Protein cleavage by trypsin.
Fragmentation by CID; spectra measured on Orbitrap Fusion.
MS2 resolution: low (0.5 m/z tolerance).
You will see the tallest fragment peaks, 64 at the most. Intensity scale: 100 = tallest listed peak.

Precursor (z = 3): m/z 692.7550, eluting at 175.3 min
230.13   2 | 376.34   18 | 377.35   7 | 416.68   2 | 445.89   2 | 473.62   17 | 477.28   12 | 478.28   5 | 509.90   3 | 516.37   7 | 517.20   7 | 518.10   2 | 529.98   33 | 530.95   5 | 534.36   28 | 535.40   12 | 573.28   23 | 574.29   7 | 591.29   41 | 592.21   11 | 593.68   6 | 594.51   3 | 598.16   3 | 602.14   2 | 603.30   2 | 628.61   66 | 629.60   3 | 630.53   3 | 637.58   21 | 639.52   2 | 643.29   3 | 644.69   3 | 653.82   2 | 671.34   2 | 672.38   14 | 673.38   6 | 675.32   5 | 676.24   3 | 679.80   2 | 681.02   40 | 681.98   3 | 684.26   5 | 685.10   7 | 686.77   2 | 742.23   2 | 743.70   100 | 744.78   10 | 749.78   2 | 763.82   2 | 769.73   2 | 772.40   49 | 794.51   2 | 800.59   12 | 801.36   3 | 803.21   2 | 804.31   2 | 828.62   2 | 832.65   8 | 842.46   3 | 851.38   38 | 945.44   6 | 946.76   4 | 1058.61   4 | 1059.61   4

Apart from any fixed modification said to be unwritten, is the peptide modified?
Yes, the peptide bears a TMT 6/10/11-plex tag on the N-terminus and a TMT 6/10/11-plex tag on K16.

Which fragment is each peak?
376.34 y1 +K[TMT6plex]
477.28 y2 +T
534.36 y3 +G
591.29 y4 +G
509.90 y8++
832.65 b6
945.44 b7 +L
473.62 b7++
1058.61 b8 +L
529.98 b8++
637.58 b10++ +QS
743.70 b12++ +LV
772.40 b13++ +G
800.59 b14++ +G
851.38 b15++ +T
516.37 y3-H2O
573.28 y4-H2O
672.38 y5-H2O
628.61 b10-H2O++
478.28 y2 13C
535.40 y3 13C
592.21 y4 13C

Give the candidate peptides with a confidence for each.
[TMT6plex]-SVTPFALLQSLVGGTK[TMT6plex]
Estimated confidence: 99%